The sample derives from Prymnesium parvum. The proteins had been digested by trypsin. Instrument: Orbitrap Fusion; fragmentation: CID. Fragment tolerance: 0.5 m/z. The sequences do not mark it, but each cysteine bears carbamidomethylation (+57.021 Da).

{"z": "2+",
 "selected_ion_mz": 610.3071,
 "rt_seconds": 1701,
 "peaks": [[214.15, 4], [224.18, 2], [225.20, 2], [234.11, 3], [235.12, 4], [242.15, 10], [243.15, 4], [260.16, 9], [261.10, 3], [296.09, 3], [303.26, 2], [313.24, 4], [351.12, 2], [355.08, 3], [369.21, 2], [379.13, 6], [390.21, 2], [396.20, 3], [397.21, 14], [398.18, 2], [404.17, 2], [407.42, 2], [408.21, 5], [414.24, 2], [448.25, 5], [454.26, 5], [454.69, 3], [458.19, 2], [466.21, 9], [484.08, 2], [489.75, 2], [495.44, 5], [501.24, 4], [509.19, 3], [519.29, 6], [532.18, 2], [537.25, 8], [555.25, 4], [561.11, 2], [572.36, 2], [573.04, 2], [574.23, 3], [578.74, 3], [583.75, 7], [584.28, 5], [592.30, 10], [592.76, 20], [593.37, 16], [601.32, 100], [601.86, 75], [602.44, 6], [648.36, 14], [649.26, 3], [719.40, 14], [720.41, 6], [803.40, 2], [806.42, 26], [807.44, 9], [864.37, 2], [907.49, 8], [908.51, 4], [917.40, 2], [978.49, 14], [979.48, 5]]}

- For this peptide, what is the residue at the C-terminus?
  That is lysine (K).

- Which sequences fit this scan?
  QLATSAEDGTVK
Confidence: 0.99

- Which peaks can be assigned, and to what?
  [(214.15, "a(2)+"), (224.18, "b(2)-H2O+"), (225.20, "b(2)-NH3+"), (242.15, "b(2)+"), (313.24, "b(3)+"), (396.20, "b(4)-H2O+"), (397.21, "b(4)-NH3+"), (398.18, "b(4)-NH3+ iso1"), (414.24, "b(4)+"), (454.26, "y(9)++"), (489.75, "y(10)++"), (519.29, "y(5)+"), (555.25, "b(6)-NH3+"), (572.36, "b(6)+"), (601.32, "parent-H2O++"), (648.36, "y(6)+"), (649.26, "y(6)+ iso1"), (719.40, "y(7)+"), (720.41, "y(7)+ iso1"), (806.42, "y(8)+"), (807.44, "y(8)+ iso1"), (907.49, "y(9)+"), (908.51, "y(9)+ iso1"), (978.49, "y(10)+"), (979.48, "y(10)+ iso1")]

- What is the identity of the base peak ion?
  The peak at m/z 601.32 comes from parent-H2O++, that is, the whole peptide after loss of water.

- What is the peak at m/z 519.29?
  m/z 519.29: y(5)+, the last 5 residues (DGTVK), charge 1+.

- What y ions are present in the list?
  y5, y6, y7, y8, y9 and y10.

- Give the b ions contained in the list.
  b2, b3, b4 and b6.